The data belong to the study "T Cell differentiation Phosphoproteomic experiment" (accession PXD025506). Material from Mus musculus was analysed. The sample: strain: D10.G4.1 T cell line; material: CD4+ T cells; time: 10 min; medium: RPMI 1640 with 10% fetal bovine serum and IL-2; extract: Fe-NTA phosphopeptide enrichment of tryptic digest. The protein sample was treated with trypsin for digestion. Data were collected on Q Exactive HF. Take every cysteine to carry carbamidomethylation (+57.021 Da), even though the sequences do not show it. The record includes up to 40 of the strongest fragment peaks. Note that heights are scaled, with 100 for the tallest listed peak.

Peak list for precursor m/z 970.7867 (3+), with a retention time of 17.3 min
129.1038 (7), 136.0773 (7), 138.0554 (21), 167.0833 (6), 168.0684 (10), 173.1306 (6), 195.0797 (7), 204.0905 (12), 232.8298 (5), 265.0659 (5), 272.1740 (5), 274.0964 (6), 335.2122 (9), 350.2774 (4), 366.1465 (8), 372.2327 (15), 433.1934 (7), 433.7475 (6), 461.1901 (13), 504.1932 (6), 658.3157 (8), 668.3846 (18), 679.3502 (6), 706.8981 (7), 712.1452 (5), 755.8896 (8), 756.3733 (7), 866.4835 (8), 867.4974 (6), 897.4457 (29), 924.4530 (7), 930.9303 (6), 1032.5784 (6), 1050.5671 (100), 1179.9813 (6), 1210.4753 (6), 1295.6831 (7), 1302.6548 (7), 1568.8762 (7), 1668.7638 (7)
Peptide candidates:
  AAEEKEPAAPAS[Phospho]PAPS[Phospho]PVPSPTPAQPQK, 60%
Peaks accounted for:
129.10: y1-H2O
372.23: y3
433.75: y8 2+
461.19: int PS[Phospho]PV
504.19: int PAS[Phospho]PA
658.32: b6
668.38: y6
706.90: y14-H3PO4 2+
866.48: y8
897.45: b9
1050.57: y10
1302.65: b14-H3PO4